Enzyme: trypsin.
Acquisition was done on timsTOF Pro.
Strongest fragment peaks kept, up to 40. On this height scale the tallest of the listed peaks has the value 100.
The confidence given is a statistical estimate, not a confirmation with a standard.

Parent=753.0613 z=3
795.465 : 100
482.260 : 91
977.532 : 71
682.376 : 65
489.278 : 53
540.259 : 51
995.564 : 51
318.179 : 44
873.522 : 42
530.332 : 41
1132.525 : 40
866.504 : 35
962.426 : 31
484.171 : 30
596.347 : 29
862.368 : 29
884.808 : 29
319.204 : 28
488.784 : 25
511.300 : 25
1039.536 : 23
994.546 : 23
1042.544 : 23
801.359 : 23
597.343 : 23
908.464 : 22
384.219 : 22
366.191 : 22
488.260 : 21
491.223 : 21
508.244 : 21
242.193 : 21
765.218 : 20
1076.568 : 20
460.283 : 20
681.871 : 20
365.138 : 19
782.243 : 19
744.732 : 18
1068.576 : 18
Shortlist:
1. GGFSSTQDTVVALQALSLYATK - 90%
Molecular formula: C100H161N25O34; Monoisotopic mass: 2256.1638 Da; Error: -0.8 ppm; Matched intensity: 42%; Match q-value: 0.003; Precursor neutral mass: 2256.162 Da; Peptide ends: one end was not made by the enzyme
Marked peaks: y3 (319.204), y4 (482.260), y6 (682.376), y7 (795.465), y8 (866.504), y9 (994.546), y9-NH3 (977.532), y9-H2O(2+) (488.784), y9-NH3(2+) (489.278), b10-H2O (962.426), b12-H2O (1132.525)